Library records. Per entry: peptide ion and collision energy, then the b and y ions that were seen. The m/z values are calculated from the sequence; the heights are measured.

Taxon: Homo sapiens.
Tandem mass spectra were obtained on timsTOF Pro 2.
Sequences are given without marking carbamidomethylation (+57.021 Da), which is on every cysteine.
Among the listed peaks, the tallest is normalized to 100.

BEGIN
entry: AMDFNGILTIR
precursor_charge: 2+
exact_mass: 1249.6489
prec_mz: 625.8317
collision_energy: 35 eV
Peak m/z   rel. int.  assignment
--------------------------------
389.251    78.6       y3+
502.335    77.4       y4+
615.419    53.6       y5+
672.440    65.5       y6+
786.483    72.6       y7+
933.552    98.8       y8+
1048.579   100.0      y9+
END

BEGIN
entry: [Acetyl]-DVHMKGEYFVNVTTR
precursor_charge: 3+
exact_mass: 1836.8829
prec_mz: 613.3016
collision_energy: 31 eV
Peak m/z   rel. int.  assignment
--------------------------------
575.255    100.0      b9++
689.394    57.4       y6+
710.329    93.5       b6+
781.869    90.7       b13++
836.462    54.6       y7+
840.930    100.0      y14++
1128.568   52.8       y9+
END

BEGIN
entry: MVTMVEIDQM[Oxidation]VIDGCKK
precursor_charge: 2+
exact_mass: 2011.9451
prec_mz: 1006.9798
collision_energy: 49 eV
Peak m/z   rel. int.  assignment
--------------------------------
463.204    47.8       b4+
492.260    46.3       y4+
562.273    31.6       b5+
607.287    49.3       y5+
691.315    82.4       b6+
720.371    100.0      y6+
966.475    34.6       y8+
1209.560   61.0       y10+
1451.687   19.8       y12+
END

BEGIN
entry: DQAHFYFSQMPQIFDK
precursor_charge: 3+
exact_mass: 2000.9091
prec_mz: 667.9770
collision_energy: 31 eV
Peak m/z   rel. int.  assignment
--------------------------------
262.140    38.8       y2+
374.205    39.2       y6++
409.208    49.7       y3+
439.726    40.2       y7++
455.198    52.4       b7++
498.714    40.2       b8++
522.292    15.7       y4+
562.743    25.2       b9++
599.257    35.0       b5+
628.264    17.5       b10++
650.351    30.1       y5+
740.819    28.7       b12++
747.404    100.0      y6+
762.321    33.6       b6+
878.444    7.7        y7+
909.389    30.1       b7+
996.421    22.7       b8+
1006.503   33.6       y8+
1093.535   3.1        y9+
1124.480   13.6       b9+
1255.520   16.1       b10+
END

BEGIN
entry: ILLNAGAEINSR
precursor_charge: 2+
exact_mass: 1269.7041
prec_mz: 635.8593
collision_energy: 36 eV
Peak m/z   rel. int.  assignment
--------------------------------
227.175    20.8       b2+
340.259    29.3       b3+
376.194    20.3       y3+
454.302    20.6       b4+
489.278    25.3       y4+
525.340    24.2       b5+
618.321    16.9       y5+
689.358    19.4       y6+
746.379    100.0      y7+
782.441    20.0       b8+
817.416    67.3       y8+
895.525    10.4       b9+
931.459    76.1       y9+
1044.543   46.2       y10+
1157.627   23.7       y11+
END

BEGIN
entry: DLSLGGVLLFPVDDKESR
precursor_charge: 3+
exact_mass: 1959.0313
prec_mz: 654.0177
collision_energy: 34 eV
Peak m/z   rel. int.  assignment
--------------------------------
519.289    79.7       y4+
546.770    70.8       y9++
634.315    51.2       y5+
642.346    68.3       b7+
709.388    72.4       y12++
749.342    44.7       y6+
766.409    100.0      y14++
945.464    92.7       y8+
1092.532   43.1       y9+
END

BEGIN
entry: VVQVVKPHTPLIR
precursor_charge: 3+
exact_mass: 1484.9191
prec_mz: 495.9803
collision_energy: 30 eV
Peak m/z   rel. int.  assignment
--------------------------------
327.203    33.8       b3+
368.727    36.2       y6++
417.253    24.3       y7++
481.301    59.5       y8++
494.801    29.4       b9++
498.340    25.7       y4+
530.835    34.4       y9++
580.369    40.9       y10++
599.388    20.6       y5+
644.398    48.7       y11++
693.933    22.6       y12++
736.446    35.8       y6+
833.499    100.0      y7+
961.594    22.3       y8+
1060.663   36.2       y9+
END